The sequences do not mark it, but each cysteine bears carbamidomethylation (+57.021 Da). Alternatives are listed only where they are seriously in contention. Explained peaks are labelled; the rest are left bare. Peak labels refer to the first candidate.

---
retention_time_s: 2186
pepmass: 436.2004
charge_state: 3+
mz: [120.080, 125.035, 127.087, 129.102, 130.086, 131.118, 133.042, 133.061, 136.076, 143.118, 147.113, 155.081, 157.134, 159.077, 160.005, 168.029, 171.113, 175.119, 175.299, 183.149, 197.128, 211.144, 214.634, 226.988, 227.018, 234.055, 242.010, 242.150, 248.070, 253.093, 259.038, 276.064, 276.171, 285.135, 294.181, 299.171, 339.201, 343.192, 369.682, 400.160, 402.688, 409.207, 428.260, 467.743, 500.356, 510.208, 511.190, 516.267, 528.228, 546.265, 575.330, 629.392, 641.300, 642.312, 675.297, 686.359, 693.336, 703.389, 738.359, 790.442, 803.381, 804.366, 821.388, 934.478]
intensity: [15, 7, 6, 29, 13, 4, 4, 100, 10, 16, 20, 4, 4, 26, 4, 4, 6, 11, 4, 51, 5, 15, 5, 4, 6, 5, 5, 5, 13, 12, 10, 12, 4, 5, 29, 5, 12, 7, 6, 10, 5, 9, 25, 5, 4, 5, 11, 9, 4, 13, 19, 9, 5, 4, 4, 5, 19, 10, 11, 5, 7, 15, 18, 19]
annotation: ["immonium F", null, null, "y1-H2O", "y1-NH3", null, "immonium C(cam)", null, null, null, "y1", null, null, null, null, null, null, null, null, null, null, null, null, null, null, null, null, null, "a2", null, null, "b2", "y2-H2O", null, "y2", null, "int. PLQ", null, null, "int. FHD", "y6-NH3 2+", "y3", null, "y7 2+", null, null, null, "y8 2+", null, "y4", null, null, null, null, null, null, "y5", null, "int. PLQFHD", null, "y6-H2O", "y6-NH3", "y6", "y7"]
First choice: DCPLQFHDFK
ID confidence: almost certain, 99%
Other possibilities: none
Calculated mass: 1305.5812 Da; Precursor error: -1.4 ppm; Explained intensity: 39%; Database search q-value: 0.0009; Measured neutral mass: 1305.579 Da

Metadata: The biological source of the sample is Homo sapiens. Proteolytic enzyme: trypsin. The instrument in this experiment was Orbitrap Exploris 480; ions were fragmented by HCD.